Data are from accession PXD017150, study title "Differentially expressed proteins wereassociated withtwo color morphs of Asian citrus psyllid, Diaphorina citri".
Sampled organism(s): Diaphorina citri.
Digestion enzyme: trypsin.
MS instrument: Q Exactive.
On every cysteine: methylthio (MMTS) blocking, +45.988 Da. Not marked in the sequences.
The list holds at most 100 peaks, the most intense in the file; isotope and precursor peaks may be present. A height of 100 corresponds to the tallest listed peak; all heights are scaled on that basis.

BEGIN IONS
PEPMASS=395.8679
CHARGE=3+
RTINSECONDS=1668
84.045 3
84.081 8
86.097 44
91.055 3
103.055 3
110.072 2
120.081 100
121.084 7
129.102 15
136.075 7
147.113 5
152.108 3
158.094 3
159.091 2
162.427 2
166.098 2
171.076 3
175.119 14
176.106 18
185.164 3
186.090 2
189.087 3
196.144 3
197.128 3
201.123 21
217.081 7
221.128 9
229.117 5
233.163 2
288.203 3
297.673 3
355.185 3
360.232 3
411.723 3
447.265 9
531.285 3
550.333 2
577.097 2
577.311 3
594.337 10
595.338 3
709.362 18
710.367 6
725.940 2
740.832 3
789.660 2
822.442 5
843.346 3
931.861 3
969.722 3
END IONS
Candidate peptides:
- FTDIDFSGKR [firm]
PTMs: none | Chemical formula: C53H80N14O17 | Monoisotopic mass: 1184.5826 Da | Mass error: -0.6 ppm | Intensity explained: 73% | Cleavages seen: 7 of 9 | Precursor neutral mass: 1184.582 Da | Residues the ladder does not order: F1-D3
Peaks accounted for: y1 175.119 | y2²⁺ 152.108 | y3 360.232 | y4 447.265 | y5 594.337 | y5²⁺ 297.673 | y6 709.362 | y6²⁺ 355.185 | y7 822.442 | y7²⁺ 411.723 | y1-NH3 158.094 | y5-NH3 577.311 | a2 221.128 | int(TD-CO) 189.087 | int(DI-CO) 201.123 | int(TD) 217.081 | int(DI) 229.117 | Imm-K-NH3 84.081 | Imm-L/I 86.097 | Imm-F 120.081 | Imm-F 13C 121.084 | y5 13C 595.338 | y6 13C 710.367